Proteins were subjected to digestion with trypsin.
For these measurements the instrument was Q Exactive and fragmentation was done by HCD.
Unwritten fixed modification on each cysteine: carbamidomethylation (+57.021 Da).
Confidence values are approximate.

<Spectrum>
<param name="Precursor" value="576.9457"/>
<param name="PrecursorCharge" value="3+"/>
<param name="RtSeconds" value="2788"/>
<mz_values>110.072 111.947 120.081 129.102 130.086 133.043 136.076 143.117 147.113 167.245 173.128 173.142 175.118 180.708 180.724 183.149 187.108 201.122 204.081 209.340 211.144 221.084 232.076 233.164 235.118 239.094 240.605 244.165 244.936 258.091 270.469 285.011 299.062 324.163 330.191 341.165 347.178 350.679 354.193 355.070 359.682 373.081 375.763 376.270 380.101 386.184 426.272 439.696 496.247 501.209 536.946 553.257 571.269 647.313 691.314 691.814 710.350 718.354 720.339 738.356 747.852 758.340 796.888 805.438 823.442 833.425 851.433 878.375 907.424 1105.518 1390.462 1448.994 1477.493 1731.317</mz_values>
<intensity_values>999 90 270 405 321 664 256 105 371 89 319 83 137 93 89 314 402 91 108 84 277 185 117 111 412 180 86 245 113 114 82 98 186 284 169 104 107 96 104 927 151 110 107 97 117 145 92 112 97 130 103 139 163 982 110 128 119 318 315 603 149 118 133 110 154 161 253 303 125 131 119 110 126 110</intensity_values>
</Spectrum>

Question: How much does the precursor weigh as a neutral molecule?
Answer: 1727.815 Da [(m/z − 1.00728) × 3].

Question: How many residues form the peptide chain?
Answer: 15 amino acid residues.

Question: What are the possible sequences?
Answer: HPLFEGGLCAPCKDK
Probability correct: 99%

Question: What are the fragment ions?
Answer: 147.113 (y1 +K), 647.313 (y5), 324.163 (y5^2+), 718.354 (y6 +A), 359.682 (y6^2+), 878.375 (y7 +C), 439.696 (y7^2+), 496.247 (y8^2+ +L), 1105.518 (y10 +GG), 553.257 (y10^2+), 691.314 (y12^2+ +FE), 747.852 (y13^2+ +L), 235.118 (b2 +HP), 341.165 (b6^2+), 738.356 (b7 +G), 851.433 (b8 +L), 129.102 (y1-H2O), 130.086 (y1-NH3), 187.108 (y3-NH3^2+), 350.679 (y6-H2O^2+), 330.191 (b3-H2O), 720.339 (b7-H2O), 833.425 (b8-H2O), 823.442 (a8), 571.269 (precursor-NH3^3+), 183.149 (internal PL-CO), 204.081 (internal CA-CO), 211.144 (internal PL), 232.076 (internal CA), 258.091 (internal PC), 386.184 (internal PCK), 501.209 (internal PCKD), 110.072 (imm H), 120.081 (imm F), 133.043 (imm C(cam)), 691.814 (y12^2+ isotope)

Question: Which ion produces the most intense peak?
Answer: Assignment for m/z 110.072: imm H, i.e. the immonium ion of histidine.